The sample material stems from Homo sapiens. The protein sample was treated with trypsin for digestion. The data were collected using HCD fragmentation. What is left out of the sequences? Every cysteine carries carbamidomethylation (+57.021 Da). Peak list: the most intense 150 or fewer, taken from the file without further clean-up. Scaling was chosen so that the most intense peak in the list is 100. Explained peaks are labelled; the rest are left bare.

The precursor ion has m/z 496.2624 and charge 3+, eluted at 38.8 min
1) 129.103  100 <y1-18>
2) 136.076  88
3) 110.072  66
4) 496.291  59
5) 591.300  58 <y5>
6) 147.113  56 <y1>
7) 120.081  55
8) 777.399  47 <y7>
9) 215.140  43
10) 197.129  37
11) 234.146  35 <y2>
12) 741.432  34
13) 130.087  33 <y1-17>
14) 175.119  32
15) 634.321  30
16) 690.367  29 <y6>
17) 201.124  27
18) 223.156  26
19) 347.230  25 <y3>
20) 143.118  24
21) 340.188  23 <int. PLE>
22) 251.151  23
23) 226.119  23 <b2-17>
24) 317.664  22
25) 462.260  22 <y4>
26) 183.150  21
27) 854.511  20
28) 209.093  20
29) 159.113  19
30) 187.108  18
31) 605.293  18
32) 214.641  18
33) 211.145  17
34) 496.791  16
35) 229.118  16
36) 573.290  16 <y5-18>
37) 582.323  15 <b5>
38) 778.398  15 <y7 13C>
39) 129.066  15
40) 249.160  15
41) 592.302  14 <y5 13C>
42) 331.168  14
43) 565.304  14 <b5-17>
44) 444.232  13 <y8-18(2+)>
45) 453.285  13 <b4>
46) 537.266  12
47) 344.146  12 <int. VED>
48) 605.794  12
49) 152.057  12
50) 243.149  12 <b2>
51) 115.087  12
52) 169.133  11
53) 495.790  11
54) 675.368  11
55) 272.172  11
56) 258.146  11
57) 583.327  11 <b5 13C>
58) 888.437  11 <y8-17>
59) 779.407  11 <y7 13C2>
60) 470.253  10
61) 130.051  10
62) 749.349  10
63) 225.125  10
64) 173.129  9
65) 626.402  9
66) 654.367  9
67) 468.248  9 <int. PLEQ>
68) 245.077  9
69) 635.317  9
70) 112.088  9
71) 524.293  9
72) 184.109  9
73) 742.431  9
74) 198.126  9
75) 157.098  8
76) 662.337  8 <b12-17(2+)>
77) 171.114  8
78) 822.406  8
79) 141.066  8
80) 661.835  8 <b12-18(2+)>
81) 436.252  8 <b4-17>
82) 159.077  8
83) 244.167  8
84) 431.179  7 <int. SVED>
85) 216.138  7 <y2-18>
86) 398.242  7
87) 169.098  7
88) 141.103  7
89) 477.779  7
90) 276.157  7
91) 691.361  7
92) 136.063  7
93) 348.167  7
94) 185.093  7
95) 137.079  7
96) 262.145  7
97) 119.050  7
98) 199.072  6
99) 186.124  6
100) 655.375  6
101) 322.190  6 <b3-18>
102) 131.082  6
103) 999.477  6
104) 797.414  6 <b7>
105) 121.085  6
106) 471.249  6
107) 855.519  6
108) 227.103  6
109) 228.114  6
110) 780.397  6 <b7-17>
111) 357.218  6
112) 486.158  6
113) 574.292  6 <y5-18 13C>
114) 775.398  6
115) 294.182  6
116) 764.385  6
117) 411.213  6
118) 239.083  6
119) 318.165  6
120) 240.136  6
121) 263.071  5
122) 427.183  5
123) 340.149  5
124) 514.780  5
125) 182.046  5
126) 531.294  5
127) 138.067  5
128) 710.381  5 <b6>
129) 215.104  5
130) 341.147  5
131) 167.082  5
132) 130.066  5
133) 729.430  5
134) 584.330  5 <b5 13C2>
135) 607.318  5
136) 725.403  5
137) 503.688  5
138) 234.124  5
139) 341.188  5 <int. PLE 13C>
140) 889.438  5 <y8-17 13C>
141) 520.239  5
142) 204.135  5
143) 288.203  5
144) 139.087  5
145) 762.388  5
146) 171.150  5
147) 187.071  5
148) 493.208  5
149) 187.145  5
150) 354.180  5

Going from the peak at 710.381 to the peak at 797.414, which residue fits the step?
The gap equals 87.033 and corresponds to serine (S), which has a residue mass of 87.032.

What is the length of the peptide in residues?
13 residues.

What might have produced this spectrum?
NKPLEQSVEDLSK
Est. probability: 0.99

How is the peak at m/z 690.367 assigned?
m/z 690.367 = y6; the last 6 residues (VEDLSK), charge 1+.

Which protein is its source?
Formin-like protein 1 (FMNL1, O95466), residues 178 to 190.

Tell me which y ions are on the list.
y1, y2, y3, y4, y5, y6 and y7.